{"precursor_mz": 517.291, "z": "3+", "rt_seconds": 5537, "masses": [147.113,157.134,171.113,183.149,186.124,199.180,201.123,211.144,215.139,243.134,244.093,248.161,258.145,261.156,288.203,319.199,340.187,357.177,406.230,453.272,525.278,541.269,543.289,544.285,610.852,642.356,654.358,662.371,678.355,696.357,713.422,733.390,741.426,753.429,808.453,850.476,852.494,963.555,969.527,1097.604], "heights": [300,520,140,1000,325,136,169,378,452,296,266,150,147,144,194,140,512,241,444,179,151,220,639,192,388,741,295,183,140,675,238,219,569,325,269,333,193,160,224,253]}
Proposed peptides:
1. PLELGADIVVHSATK [99%]
PTMs: none | Calculated monoisotopic mass: 1548.8512 Da | Explained intensity: 60% | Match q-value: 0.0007 | Order not fixed by the main ion series: P1-L2, G5-D7
Assignments: {"y1": 147.113, "LG internal": 171.113, "a2": 183.149, "b2": 211.144, "LE-CO internal": 215.139, "LE internal": 243.134, "GAD internal": 244.093, "y2": 248.161, "y3": 319.199, "b3": 340.187, "LGAD internal": 357.177, "y4": 406.230, "b4": 453.272, "y5-H2O": 525.278, "y5": 543.289, "y6": 642.356, "b7": 696.357, "y7": 741.426, "y11": 1097.604}

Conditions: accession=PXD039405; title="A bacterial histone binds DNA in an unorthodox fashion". The sample: organism: Bdellovibrio bacteriovorus; material: cells; extract: whole cell extract; method: Q Exactive, HCD, 120 min gradient. The proteins were cleaved with trypsin. Spectra were acquired by HCD fragmentation.